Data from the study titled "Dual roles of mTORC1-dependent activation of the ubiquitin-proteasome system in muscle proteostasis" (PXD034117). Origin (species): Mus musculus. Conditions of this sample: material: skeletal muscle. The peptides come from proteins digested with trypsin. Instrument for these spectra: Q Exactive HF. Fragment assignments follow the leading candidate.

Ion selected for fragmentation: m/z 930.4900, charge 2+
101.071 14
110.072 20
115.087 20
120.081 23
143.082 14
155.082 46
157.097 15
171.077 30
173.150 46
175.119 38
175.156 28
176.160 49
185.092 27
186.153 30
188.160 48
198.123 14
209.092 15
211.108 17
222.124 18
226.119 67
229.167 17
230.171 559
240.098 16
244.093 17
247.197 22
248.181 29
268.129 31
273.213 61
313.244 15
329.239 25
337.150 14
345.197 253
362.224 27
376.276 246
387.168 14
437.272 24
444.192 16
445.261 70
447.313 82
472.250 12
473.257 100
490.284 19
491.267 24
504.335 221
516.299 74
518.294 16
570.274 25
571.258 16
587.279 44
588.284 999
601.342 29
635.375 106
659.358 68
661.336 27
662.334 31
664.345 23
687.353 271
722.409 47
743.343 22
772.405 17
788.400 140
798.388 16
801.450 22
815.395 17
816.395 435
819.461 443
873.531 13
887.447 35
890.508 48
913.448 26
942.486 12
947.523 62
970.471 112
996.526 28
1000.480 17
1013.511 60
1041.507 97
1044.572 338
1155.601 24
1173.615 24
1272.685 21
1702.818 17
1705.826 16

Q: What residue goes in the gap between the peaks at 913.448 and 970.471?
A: The interval measures 57.023 and matches glycine (G), residue mass 57.021.

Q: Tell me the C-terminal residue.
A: The residue is lysine (K).

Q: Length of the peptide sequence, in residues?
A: Residues: 14.

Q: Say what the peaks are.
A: y1 at 376.276 | y2 at 447.313 | y3 at 504.335 | y4 at 635.375 | y5 at 722.409 | y6 at 819.461 | y8 at 947.523 | y9 at 1044.572 | y10 at 1173.615 | y11 at 1272.685 | b1 at 345.197 | b2 at 473.257 | b3 at 588.284 | b4 at 687.353 | b5 at 816.395 | b6 at 913.448 | b7 at 970.471 | b8 at 1041.507 | y6-H2O at 801.450 | y10-H2O at 1155.601 | b3-H2O at 570.274 | b3-NH3 at 571.258 | b5-H2O at 798.388 | a2 at 445.261 | a4 at 659.358 | a5 at 788.400 | a8 at 1013.511 | PG internal at 155.082 | PS-CO internal at 157.097 | PS internal at 185.092 | PGA internal at 226.119 | QD internal at 244.093 | APSM internal at 387.168 | PSMGA internal at 444.192 | imm Q at 101.071 | cleaved tag at 230.171

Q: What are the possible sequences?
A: [TMT6plex]-DQDVEPGAPSMGAK[TMT6plex] (0.99)

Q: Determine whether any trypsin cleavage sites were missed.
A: Missed sites: 0.

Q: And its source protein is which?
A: Bifunctional glutamate/proline--tRNA ligase (Eprs1, Q8CGC7), residues 1464 to 1477.

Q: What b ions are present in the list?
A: b1, b2, b3, b4, b5, b6, b7 and b8.

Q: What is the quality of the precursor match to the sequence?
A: The theoretical value, m/z 930.4823, yields a relative error of +8.3 ppm.